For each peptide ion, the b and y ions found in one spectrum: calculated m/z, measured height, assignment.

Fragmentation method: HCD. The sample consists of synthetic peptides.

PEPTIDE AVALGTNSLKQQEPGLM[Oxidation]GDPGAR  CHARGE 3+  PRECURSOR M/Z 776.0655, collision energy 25
171.1128 : 20 b2; 175.1190 : 2 y1; 242.1499 : 39 b3; 355.2340 : 9 b4; 360.1607 : 2 y7++; 400.2303 : 66 y4; 412.2554 : 3 b5; 416.7027 : 3 y8++; 493.7398 : 99 y10++; 513.3031 : 2 b6;
515.2573 : 3 y5; 542.3115 : 2 b11++; 572.2787 : 9 y6; 606.3408 : 5 b12++; 670.8621 : 14 b13++; 719.3141 : 12 y7; 750.3672 : 6 y14++; 804.4412 : 2 b16++; 806.9092 : 2 y15++; 827.4622 : 2 b9;
832.3982 : 3 y8; 850.4252 : 3 y16++; 889.4196 : 5 y9; 907.4467 : 9 y17++; 957.9705 : 9 y18++; 986.4724 : 100 y10; 986.4813 : 100 y19++; 1043.0233 : 9 y20++; 1078.5419 : 17 y21++; 1083.6157 : 4 b11;
1115.5150 : 5 y11; 1211.6743 : 3 b12; 1243.5736 : 2 y12; 1340.7168 : 22 b13; 1371.6321 : 2 y13

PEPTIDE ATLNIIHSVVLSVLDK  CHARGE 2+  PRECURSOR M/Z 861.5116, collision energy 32
147.1128 : 24 y1; 173.0921 : 14 b2; 262.1397 : 48 y2; 286.1761 : 8 b3; 375.2238 : 41 y3; 400.2191 : 55 b4; 474.2922 : 14 y4; 475.2769 : 4 b9++; 513.3031 : 47 b5; 524.8111 : 6 b10++;
548.8217 : 20 y10++; 561.3243 : 34 y5; 581.3531 : 9 b11++; 605.3637 : 14 y11++; 624.8691 : 3 b12++; 626.3872 : 9 b6; 661.9058 : 5 y12++; 674.4034 : 25 b13++; 674.4083 : 25 y6; 718.9272 : 18 y13++;
763.4461 : 22 b7; 773.4767 : 21 y7; 775.4692 : 15 y14++; 825.9931 : 6 y15++; 850.4781 : 16 b8; 872.5452 : 14 y8; 949.5466 : 20 b9; 959.5771 : 54 y9; 1048.6150 : 34 b10; 1096.6361 : 100 y10;
1161.6990 : 20 b11; 1209.7201 : 61 y11; 1248.7311 : 10 b12; 1322.8042 : 10 y12; 1347.7994 : 3 b13; 1436.8472 : 9 y13; 1460.8835 : 5 b14; 1549.9312 : 2 y14; 1575.9105 : 6 b15

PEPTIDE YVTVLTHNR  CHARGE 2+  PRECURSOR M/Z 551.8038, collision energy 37
175.1190 : 12 y1; 263.1390 : 29 b2; 264.1379 : 5 y4++; 289.1619 : 8 y2; 320.6799 : 7 y5++; 364.1867 : 11 b3; 370.2141 : 4 y6++; 420.7379 : 4 y7++; 426.2208 : 15 y3; 527.2685 : 42 y4;
640.3525 : 68 y5; 739.4210 : 31 y6; 840.4686 : 100 y7; 939.5370 : 8 y8

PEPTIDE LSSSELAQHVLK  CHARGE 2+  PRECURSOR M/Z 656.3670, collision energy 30
147.1128 : 97 y1; 201.1234 : 76 b2; 260.1969 : 40 y2; 359.2653 : 17 y3; 375.1874 : 9 b4; 477.2380 : 9 b9++; 496.3242 : 36 y4; 504.2300 : 22 b5; 512.7929 : 20 y9++; 556.3090 : 100 y10++;
599.8250 : 80 y11++; 617.3141 : 22 b6; 624.3828 : 23 y5; 695.4199 : 88 y6; 808.5040 : 62 y7; 816.4098 : 50 b8; 937.5466 : 35 y8; 953.4687 : 19 b9; 1024.5786 : 35 y9; 1052.5371 : 26 b10;
1111.6106 : 55 y10; 1198.6426 : 37 y11

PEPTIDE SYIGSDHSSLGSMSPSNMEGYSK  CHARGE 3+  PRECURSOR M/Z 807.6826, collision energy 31
147.1128 : 9 y1; 234.1448 : 25 y2; 251.1026 : 56 b2; 357.6600 : 1 y6++; 364.1867 : 5 b3; 397.2082 : 10 y3; 454.2296 : 38 y4; 506.7238 : 48 y9++; 550.2399 : 8 y10++; 552.7515 : 2 b11++;
583.2722 : 21 y5; 596.2675 : 2 b12++; 705.3037 : 2 b14++; 714.3127 : 21 y6; 760.3260 : 7 b7; 828.3557 : 30 y7; 847.3581 : 11 b8; 915.3876 : 41 y8; 934.3901 : 11 b9; 957.4039 : 2 y18++;
1012.4404 : 100 y9; 1029.4305 : 15 y20++; 1047.4741 : 17 b10; 1085.9727 : 5 y21++; 1099.4724 : 35 y10; 1104.4956 : 15 b11; 1191.5277 : 26 b12; 1230.5129 : 5 y11; 1317.5449 : 4 y12; 1322.5681 : 7 b13;
1374.5664 : 7 y13; 1409.6002 : 7 b14; 1487.6505 : 2 y14; 1574.6825 : 2 y15; 1661.7146 : 2 y16

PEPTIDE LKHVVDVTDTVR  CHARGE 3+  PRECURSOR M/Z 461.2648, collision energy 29
175.1190 : 20 y1; 242.1863 : 4 b2; 274.1874 : 7 y2; 289.1947 : 6 b5++; 296.1585 : 14 y5++; 346.7081 : 35 b6++; 375.2350 : 42 y3; 379.2452 : 6 b3; 396.2423 : 19 b7++; 446.7662 : 8 b8++;
452.7404 : 13 y8++; 478.3136 : 15 b4; 490.2620 : 97 y4; 504.2797 : 8 b9++; 570.8040 : 11 y10++; 577.3820 : 9 b5; 591.3097 : 100 y5; 634.8515 : 8 y11++; 690.3781 : 18 y6; 692.4090 : 29 b6;
791.4774 : 7 b7; 805.4050 : 24 y7

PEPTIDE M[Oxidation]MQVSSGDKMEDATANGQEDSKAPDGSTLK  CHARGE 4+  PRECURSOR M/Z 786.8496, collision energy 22
147.1128 : 5 y1; 279.0832 : 27 b2; 407.1417 : 32 b3; 490.7124 : 7 b9++; 502.2746 : 8 y10++; 505.2980 : 6 y5; 506.2101 : 36 b4; 556.2327 : 7 b10++; 597.2903 : 8 y18+++; 620.7540 : 19 b11++;
678.2675 : 12 b12++; 713.7860 : 19 b13++; 716.8494 : 12 y14++; 764.3098 : 15 b14++; 773.8708 : 42 y15++; 809.3893 : 36 y16++; 822.3748 : 11 y24+++; 851.3854 : 25 y25+++; 859.9132 : 40 y17++; 880.3961 : 100 y26+++;
895.4318 : 26 y18++; 913.4189 : 58 y27+++; 952.9453 : 32 y19++; 956.1051 : 73 y28+++; 980.4176 : 7 b9; 1017.4666 : 14 y20++

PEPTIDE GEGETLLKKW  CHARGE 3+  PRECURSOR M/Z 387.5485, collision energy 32
187.0713 : 100 b2; 205.0972 : 30 y1; 333.1921 : 78 y2; 344.2312 : 20 y5++; 394.7551 : 35 y6++; 461.2871 : 39 y3; 478.7742 : 9 b9++; 487.7871 : 30 y8++; 574.3712 : 41 y4; 687.4552 : 20 y5;
788.5029 : 24 y6

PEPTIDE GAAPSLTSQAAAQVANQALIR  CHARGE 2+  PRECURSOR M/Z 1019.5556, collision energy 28
129.0659 : 1 b2; 175.1190 : 22 y1; 200.1030 : 4 b3; 288.2030 : 14 y2; 297.1557 : 3 b4; 384.1878 : 4 b5; 401.2871 : 14 y3; 472.3242 : 15 y4; 497.2718 : 17 b6; 598.3195 : 14 b7;
600.3828 : 10 y5; 685.3515 : 16 b8; 714.4257 : 25 y6; 771.4233 : 2 y15++; 785.4628 : 55 y7; 813.4101 : 12 b9; 827.9654 : 1 y16++; 884.5312 : 33 y8; 920.0078 : 100 y18++; 955.5264 : 35 y19++;
1012.5898 : 42 y9; 1026.5215 : 12 b12; 1083.6270 : 57 y10; 1154.6641 : 61 y11; 1225.7012 : 48 y12; 1253.6484 : 10 b14; 1324.6855 : 4 b15; 1353.7598 : 21 y13; 1438.7285 : 2 b16; 1440.7917 : 39 y14;
1541.8395 : 29 y15; 1566.7871 : 1 b17; 1637.8242 : 2 b18; 1654.9235 : 3 y16; 1741.9556 : 3 y17; 1750.9082 : 1 b19; 1839.0083 : 1 y18

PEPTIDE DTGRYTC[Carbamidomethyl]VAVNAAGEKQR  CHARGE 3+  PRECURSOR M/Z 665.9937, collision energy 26
175.1190 : 20 y1; 303.1775 : 7 y2; 309.1719 : 6 y5++; 344.6905 : 18 y6++; 380.2090 : 13 y7++; 427.6767 : 16 b7++; 431.2725 : 12 y3; 437.2305 : 40 y8++; 477.2109 : 40 b8++; 486.7647 : 28 y9++;
512.7295 : 75 b9++; 522.2833 : 16 y10++; 560.3151 : 7 y4; 562.2637 : 25 b10++; 617.3365 : 68 y5; 619.2852 : 21 b11++; 654.8037 : 64 b12++; 688.3737 : 79 y6; 759.4108 : 42 y7; 783.8883 : 6 y14++;
854.3461 : 23 b7; 873.4537 : 100 y8; 953.4146 : 35 b8; 972.5221 : 25 y9; 1024.4517 : 68 b9; 1043.5592 : 12 y10; 1123.5200 : 19 b10

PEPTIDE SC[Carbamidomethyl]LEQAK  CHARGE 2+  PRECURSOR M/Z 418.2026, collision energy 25
147.1128 : 6 y1; 218.1499 : 6 y2; 248.0699 : 37 b2; 294.6712 : 1 y5++; 346.2085 : 8 y3; 361.1540 : 3 b3; 374.6866 : 22 y6++; 475.2511 : 28 y4; 490.1966 : 1 b4; 588.3351 : 100 y5;
618.2552 : 1 b5; 689.2923 : 1 b6; 748.3658 : 7 y6

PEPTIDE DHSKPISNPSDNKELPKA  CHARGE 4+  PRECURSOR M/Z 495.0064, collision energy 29
218.1499 : 9 y2; 253.0931 : 45 b2; 283.1401 : 2 b5++; 315.2027 : 38 y3; 339.6821 : 10 b6++; 340.1252 : 5 b3; 343.2158 : 5 y6++; 366.8645 : 5 y10+++; 383.1981 : 9 b7++; 393.5194 : 3 b11+++;
400.2372 : 50 y7++; 428.2867 : 15 y4; 440.2196 : 12 b8++; 468.2201 : 7 b4; 501.2667 : 3 y9++; 503.9351 : 8 y14+++; 517.2462 : 5 b14+++; 532.2620 : 6 b10++; 549.7931 : 100 y10++; 554.9409 : 15 b15+++;
557.3293 : 20 y5; 575.6441 : 5 y16+++; 587.2918 : 9 b16+++; 589.7755 : 38 b11++; 606.8146 : 5 y11++; 629.9902 : 3 b17+++; 646.7969 : 7 b12++; 650.3306 : 11 y12++; 678.3569 : 5 b6; 685.4243 : 3 y6;
706.8726 : 2 y13++; 710.8444 : 3 b13++; 755.3990 : 15 y14++; 765.3890 : 5 b7; 775.3657 : 3 b14++; 879.4319 : 8 b8; 880.4341 : 3 b16++

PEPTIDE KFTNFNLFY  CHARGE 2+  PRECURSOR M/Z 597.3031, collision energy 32
182.0812 : 100 y1; 276.1707 : 5 b2; 329.1496 : 48 y2; 376.6899 : 7 b6++; 377.2183 : 5 b3; 433.2320 : 5 b7++; 491.2613 : 15 b4; 638.3297 : 26 b5; 752.3726 : 72 b6; 865.4567 : 94 b7;
1012.5251 : 20 b8